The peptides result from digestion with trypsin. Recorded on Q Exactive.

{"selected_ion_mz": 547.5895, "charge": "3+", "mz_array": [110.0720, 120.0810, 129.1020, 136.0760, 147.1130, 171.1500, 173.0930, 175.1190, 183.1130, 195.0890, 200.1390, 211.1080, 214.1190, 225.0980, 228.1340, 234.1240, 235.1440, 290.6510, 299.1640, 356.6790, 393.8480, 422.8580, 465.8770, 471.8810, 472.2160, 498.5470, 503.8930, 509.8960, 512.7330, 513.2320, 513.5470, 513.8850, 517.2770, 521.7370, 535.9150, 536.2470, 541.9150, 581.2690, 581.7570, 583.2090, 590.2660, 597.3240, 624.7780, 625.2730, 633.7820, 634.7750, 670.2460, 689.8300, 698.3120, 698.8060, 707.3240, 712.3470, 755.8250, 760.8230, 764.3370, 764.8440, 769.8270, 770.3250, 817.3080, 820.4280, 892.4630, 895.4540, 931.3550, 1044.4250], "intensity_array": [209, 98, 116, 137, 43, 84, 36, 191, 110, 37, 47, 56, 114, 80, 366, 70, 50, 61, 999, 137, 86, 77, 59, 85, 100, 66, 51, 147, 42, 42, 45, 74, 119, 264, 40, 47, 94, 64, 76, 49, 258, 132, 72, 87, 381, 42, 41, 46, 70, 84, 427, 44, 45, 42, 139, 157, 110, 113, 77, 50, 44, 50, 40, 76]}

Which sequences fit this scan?
LNFSHGSADDHRER
Reliability: 99%

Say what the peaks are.
175.12 is y1, 597.32 is y4, 299.16 is y4(2+), 712.35 is y5, 356.68 is y5(2+), 521.74 is y9(2+), 590.27 is y10(2+), 633.78 is y11(2+), 422.86 is y11(3+), 471.88 is y12(3+), 764.34 is y13(2+), 509.90 is y13(3+), 228.13 is b2, 290.65 is y4-17(2+), 512.73 is y9-18(2+), 581.76 is y10-17(2+), 624.78 is y11-18(2+), 625.27 is y11-17(2+), 698.31 is y12-18(2+), 698.81 is y12-17(2+), 755.83 is y13-17(2+), 211.11 is b2-17, 200.14 is a2, 541.92 is parent-17(3+), 195.09 is internal HG, 225.10 is internal SH, 110.07 is Imm-H, 120.08 is Imm-F, 472.22 is y12(3+) M+1, 513.23 is y9-18(2+) M+1, 764.84 is y13(2+) M+1